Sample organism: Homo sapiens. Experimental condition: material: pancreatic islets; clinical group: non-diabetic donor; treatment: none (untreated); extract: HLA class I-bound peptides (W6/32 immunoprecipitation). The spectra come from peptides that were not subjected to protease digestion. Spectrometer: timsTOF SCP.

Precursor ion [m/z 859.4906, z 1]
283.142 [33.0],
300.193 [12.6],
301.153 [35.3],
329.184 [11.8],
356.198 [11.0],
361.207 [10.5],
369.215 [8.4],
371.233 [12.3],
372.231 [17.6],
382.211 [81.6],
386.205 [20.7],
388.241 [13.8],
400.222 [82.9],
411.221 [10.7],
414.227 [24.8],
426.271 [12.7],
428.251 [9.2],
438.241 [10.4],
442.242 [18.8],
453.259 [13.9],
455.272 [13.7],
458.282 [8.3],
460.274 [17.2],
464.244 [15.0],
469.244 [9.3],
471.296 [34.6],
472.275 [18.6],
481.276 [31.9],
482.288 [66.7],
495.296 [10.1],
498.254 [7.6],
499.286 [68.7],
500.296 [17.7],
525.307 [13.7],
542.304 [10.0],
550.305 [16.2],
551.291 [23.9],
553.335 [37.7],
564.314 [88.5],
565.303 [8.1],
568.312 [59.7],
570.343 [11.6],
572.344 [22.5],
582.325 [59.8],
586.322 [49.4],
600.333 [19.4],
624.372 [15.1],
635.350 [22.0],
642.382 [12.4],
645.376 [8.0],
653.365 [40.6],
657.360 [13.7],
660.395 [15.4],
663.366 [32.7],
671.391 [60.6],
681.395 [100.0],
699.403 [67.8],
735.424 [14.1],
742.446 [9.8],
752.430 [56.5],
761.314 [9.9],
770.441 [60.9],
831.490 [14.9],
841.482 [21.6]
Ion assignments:
| m/z | ion |
|---|---|
| 300.193 | internal-TVV |
| 301.153 | b3 |
| 329.184 | internal-QTV |
| 361.207 | y4 |
| 371.233 | internal-VSLA |
| 382.211 | b4-H2O |
| 400.222 | b4 |
| 428.251 | internal-QTVV |
| 460.274 | y5 |
| 471.296 | a5 |
| 481.276 | b5-H2O |
| 499.286 | b5 |
| 500.296 | b5 iso1 |
| 568.312 | b6-H2O |
| 586.322 | b6 |
| 642.382 | y7-H2O |
| 660.395 | y7 |
| 681.395 | b7-H2O |
| 699.403 | b7 |
| 742.446 | a8 |
| 752.430 | b8-H2O |
| 770.441 | b8 |
| 841.482 | precursor-H2O |
Candidates:
- AQTVVSLAA	0.98
Modifications: none | Formula: C37H66N10O13 | Mass error: +2.6 ppm | Matched intensity: 50% | Source protein: CCAAT/enhancer-binding protein delta (CEBPD, P49716) | Location: 143-151 | Organism: Homo sapiens | Order taken from the database: A1-Q2